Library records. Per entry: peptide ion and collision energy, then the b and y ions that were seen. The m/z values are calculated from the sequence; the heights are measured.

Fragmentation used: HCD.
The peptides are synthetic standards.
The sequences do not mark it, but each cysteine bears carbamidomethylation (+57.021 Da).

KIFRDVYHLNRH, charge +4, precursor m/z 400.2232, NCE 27
156.077(69) <y1>
270.156(172) <y4^2>
338.686(69) <y5^2>
420.217(17) <y6^2>
426.221(207) <y3>
452.902(362) <y10^3>
461.761(17) <b7^2>
469.751(34) <y7^2>
490.597(999) <y11^3>
530.290(69) <b8^2>
539.305(190) <y4>
676.364(17) <y5>

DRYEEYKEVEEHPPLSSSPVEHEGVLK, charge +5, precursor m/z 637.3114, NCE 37
147.113(569) <y1>
260.197(290) <y2>
272.135(140) <b2>
341.698(160) <y6^2>
359.265(30) <y3>
406.219(20) <y7^2>
416.287(300) <y4>
455.753(20) <y8^2>
492.725(20) <b7^2>
493.600(40) <y14^3>
504.280(200) <y9^2>
525.951(110) <y15^3>
536.571(130) <b12^3>
545.329(310) <y5>
547.796(70) <y10^2>
557.246(270) <b8^2>
564.241(370) <b4>
568.922(70) <b13^3>
591.312(40) <y11^2>
606.780(80) <b9^2>
634.828(110) <y12^2>
638.967(110) <b15^3>
667.978(60) <b16^3>
671.302(60) <b10^2>
682.388(420) <y6>
693.284(999) <b5>
735.823(90) <b11^2>
739.896(70) <y14^2>
758.350(30) <b19^3>
788.422(160) <y15^2>
791.373(230) <b20^3>
804.352(839) <b12^2>
811.431(350) <y7>
852.879(80) <b13^2>
856.347(549) <b6>
957.947(70) <b15^2>
984.442(150) <b7>
1001.463(60) <b16^2>
1007.552(230) <y9>
1035.529(20) <y19^2>
1088.495(60) <b18^2>
1094.584(60) <y10>
1113.485(80) <b8>
1181.616(40) <y11>
1212.553(20) <b9>
1268.648(100) <y12>
1341.596(40) <b10>
1470.638(60) <b11>
1607.697(80) <b12>

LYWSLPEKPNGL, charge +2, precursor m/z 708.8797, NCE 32
132.102(20) <y1>
189.123(20) <y2>
277.155(190) <b2>
303.166(20) <y3>
377.708(60) <y7^2>
400.219(310) <y4>
434.250(10) <y8^2>
463.234(60) <b3>
528.314(140) <y5>
550.266(70) <b4>
657.357(30) <y6>
663.350(20) <b5>
754.409(999) <y7>
867.493(140) <y8>
954.525(200) <y9>
1140.605(130) <y10>

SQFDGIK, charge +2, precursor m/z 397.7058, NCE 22
147.113(60) <y1>
216.098(390) <b2>
317.218(90) <y3>
354.190(50) <y6^2>
363.166(10) <b3>
432.245(70) <y4>
579.314(999) <y5>
707.372(30) <y6>

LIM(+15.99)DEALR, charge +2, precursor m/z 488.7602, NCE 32
175.119(116) <y1>
227.175(200) <b2>
288.203(42) <y2>
359.240(137) <y3>
374.211(32) <b3>
375.676(84) <y6^2>
432.218(147) <y7^2>
488.283(284) <y4>
603.310(505) <y5>
750.345(999) <y6>
863.429(84) <y7>

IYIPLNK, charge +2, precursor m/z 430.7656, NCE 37
147.113(98) <y1>
236.150(33) <y4^2>
261.156(858) <y2>
277.155(348) <b2>
374.240(185) <y3>
471.293(999) <y4>
584.377(185) <y5>
747.440(22) <y6>

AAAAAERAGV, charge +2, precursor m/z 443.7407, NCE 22
118.086(40) <y1>
143.081(689) <b2>
175.108(90) <y2>
214.119(569) <b3>
246.145(30) <y3>
285.156(340) <b4>
301.666(50) <y6^2>
337.185(90) <y7^2>
356.193(140) <b5>
372.704(849) <y8^2>
385.201(50) <b9^2>
402.246(100) <y4>
408.222(160) <y9^2>
485.235(30) <b6>
531.289(420) <y5>
602.326(999) <y6>
641.337(50) <b7>
673.363(829) <y7>
712.374(60) <b8>
744.400(819) <y8>
769.395(80) <b9>
815.437(50) <y9>

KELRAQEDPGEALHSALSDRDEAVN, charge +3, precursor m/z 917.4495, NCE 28
133.061(148) <y1>
232.129(74) <y2>
627.310(185) <b11^2>
657.308(259) <y12^2>
662.828(296) <b12^2>
703.337(74) <y6>
713.850(37) <y13^2>
719.370(185) <b13^2>
749.368(74) <y14^2>
787.900(444) <b14^2>
818.364(37) <y7>
831.416(296) <b15^2>
842.400(74) <y16^2>
866.934(148) <b16^2>
890.927(777) <y17^2>
905.396(148) <y8>
923.476(74) <b17^2>
970.495(999) <b8>
1018.480(148) <y9>
1089.517(148) <y10>
1176.549(370) <y11>
1253.612(74) <b11>
1260.110(37) <b23^2>
1309.644(74) <b24^2>
1313.608(111) <y12>
1324.649(74) <b12>
1437.733(74) <b13>

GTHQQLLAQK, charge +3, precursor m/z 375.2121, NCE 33
147.113(729) <y1>
159.076(30) <b2>
212.601(40) <b4^2>
230.150(60) <y4^2>
275.171(310) <y2>
276.630(30) <b5^2>
296.135(270) <b3>
346.208(999) <y3>
424.194(500) <b4>
459.293(759) <y4>
552.253(490) <b5>
572.377(80) <y5>
665.337(140) <b6>

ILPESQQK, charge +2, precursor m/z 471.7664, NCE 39
147.113(320) <y1>
227.175(280) <b2>
275.171(350) <y2>
358.682(939) <y6^2>
403.230(110) <y3>
490.262(989) <y4>
619.305(689) <y5>
716.357(999) <y6>
829.441(20) <y7>

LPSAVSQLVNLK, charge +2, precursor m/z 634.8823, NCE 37
147.113(310) <y1>
211.144(350) <b2>
260.197(280) <y2>
298.176(180) <b3>
369.213(210) <b4>
374.240(779) <y3>
450.779(10) <y8^2>
468.282(80) <b5>
473.308(480) <y4>
555.314(20) <b6>
578.340(230) <y11^2>
586.392(300) <y5>
683.372(230) <b7>
714.451(170) <y6>
796.456(70) <b8>
801.483(999) <y7>
895.525(30) <b9>
900.551(360) <y8>
971.588(350) <y9>
1009.568(40) <b10>
1058.620(659) <y10>
1155.673(100) <y11>